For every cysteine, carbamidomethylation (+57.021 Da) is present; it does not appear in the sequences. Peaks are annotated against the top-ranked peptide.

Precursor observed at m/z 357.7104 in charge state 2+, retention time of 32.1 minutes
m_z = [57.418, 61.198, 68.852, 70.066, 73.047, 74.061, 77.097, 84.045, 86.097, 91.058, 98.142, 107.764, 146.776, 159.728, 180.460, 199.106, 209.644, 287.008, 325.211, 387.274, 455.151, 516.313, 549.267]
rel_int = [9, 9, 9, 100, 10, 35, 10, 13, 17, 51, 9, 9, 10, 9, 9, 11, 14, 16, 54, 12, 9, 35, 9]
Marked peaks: 516.313 (y5); 199.106 (b2 +TP); 74.061 (a1); 70.066 (imm P); 84.045 (imm Q-NH3); 86.097 (imm L/I)
Sequences that fit:
1. TPQAIGK [60%]
Measured neutral mass: 713.406 Da

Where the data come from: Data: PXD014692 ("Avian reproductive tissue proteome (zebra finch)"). The sample comes from Taeniopygia guttata. Sample details: run type: fraction series; extract: RIPA buffer protein extract, SDS-PAGE in-gel tryptic digest. The digest was prepared with trypsin. Spectra from Q Exactive, fragmentation method HCD.